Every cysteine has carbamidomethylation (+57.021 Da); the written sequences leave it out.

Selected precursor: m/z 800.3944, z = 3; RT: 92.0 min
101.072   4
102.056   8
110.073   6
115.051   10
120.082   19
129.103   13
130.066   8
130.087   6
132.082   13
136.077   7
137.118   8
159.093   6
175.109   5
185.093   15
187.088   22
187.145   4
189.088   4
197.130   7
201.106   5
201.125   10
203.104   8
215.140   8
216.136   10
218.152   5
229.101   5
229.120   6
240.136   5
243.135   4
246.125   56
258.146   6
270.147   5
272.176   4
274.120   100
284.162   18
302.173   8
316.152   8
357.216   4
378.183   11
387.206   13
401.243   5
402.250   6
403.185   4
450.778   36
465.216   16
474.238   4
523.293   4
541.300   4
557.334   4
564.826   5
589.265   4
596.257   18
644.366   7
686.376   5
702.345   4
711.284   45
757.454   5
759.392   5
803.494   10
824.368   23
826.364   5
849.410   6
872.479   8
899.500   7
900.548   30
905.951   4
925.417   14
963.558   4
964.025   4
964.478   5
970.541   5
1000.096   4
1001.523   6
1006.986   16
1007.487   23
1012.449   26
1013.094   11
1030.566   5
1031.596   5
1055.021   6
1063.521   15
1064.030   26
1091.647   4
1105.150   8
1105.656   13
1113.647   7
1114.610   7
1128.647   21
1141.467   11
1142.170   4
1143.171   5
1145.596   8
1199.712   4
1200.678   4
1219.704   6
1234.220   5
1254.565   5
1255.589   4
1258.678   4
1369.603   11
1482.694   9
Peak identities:
mz,ion
218.152,y(2)+ +AK
378.183,y(3)+ +C
465.216,y(4)+ +S
596.257,y(5)+ +M
711.284,y(6)+ +D
824.368,y(7)+ +I
925.417,y(8)+ +T
1012.449,y(9)+ +S
1254.565,y(11)+ +LE
1369.603,y(12)+ +D
1482.694,y(13)+ +I
849.410,y(15)++ +SK
905.951,y(16)++ +I
1006.986,y(18)++ +SD
1063.521,y(19)++ +L
274.120,b(2)+ +SW
387.206,b(3)+ +L
474.238,b(4)+ +S
589.265,b(5)+ +D
702.345,b(6)+ +I
1030.566,b(9)+ +SKI
1145.596,b(10)+ +D
1258.678,b(11)+ +L
129.103,y(1)-H2O+
130.087,y(1)-NH3+
201.125,y(2)-NH3+
1055.021,y(19)-NH3++
246.125,a(2)+
187.145,internal TI-CO
189.088,internal ST
197.130,internal TI-H2O
215.140,internal TI
216.136,internal SK
229.120,internal DI
243.135,internal LE
284.162,internal STI-H2O
302.173,internal STI
316.152,internal LSD
357.216,internal KID
403.185,internal SDIS
102.056,immonium E
159.093,immonium W
1007.487,y(18)++ 13C
1064.030,y(19)++ 13C
What it could be:
  SWLSDISKIDLESTIDMSCAK (prob. 99%)
Mods: only the fixed ones | Molecular formula: C102H167N25O37S2 | Mass error: +9.1 ppm | Share of listed intensity explained: 58% | Backbone bonds with an ion: 17 of 20 | Organism: Homo sapiens | Precursor neutral mass: 2398.161 Da | Residues the ladder does not order: S1-W2, S7-K8, A20-K21

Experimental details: The sample was sourced from Homo sapiens. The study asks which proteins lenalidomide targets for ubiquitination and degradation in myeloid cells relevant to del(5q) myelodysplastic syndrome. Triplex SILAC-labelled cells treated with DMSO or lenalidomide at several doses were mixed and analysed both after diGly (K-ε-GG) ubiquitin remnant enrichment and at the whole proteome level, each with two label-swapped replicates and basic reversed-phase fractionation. Sample conditions: extract: whole proteome; method: triplex SILAC (light/medium/heavy), basic reversed-phase fractionation, Q Exactive; silac mix: light DMSO, medium lenalidomide 1 uM, heavy lenalidomide 10 uM; fraction: 19. Cleavage enzyme: trypsin. Ions fragmented via HCD.